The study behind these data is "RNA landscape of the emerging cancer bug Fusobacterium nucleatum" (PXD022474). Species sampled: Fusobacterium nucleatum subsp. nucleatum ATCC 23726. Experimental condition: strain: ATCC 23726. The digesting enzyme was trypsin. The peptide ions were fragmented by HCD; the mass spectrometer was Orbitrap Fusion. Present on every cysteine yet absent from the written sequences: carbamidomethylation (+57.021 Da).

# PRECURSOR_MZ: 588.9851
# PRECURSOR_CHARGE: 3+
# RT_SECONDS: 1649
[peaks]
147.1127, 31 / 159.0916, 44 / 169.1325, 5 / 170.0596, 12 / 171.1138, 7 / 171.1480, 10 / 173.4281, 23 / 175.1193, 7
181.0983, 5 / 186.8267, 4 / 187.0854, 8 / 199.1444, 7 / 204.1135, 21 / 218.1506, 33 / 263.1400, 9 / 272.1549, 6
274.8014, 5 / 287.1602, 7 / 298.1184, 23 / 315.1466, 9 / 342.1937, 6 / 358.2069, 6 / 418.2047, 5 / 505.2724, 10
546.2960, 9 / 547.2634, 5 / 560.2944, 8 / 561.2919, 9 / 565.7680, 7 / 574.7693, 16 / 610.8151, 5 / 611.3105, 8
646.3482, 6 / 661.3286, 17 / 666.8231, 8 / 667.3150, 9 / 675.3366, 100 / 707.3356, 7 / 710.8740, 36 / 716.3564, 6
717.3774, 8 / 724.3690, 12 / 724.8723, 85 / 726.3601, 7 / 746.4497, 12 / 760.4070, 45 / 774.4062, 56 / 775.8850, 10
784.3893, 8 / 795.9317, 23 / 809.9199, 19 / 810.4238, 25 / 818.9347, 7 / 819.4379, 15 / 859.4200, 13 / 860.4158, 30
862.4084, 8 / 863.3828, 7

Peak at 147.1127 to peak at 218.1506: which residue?
They sit 71.0379 apart, and that matches alanine (A) (residue mass 71.0371).

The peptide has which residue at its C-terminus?
K, that is, lysine.

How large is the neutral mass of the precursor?
Multiplying (m/z − 1.00728) by 3 gives a neutral mass of 1763.933 Da.

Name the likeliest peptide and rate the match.
RNAFAFLRDEEVVAK
Conf.: 99%

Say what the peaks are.
y1 = 147.1127; int VA = 171.1138; int VV-CO = 171.1480; int VV = 199.1444; y2 = 218.1506; b3 = 342.1937; b9++ = 546.2960; b5 = 560.2944; b10++ = 610.8151; b11-NH3++ = 666.8231; b11++ = 675.3366; b12-NH3++ = 716.3564; b12++ = 724.8723; b13++ = 774.4062; y14-H2O++ = 795.9317; b14++ = 809.9199; b14++ iso1 = 810.4238

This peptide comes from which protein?
Large ribosomal subunit protein bL17 (rplQ, Q8RE45), residues 64 to 78.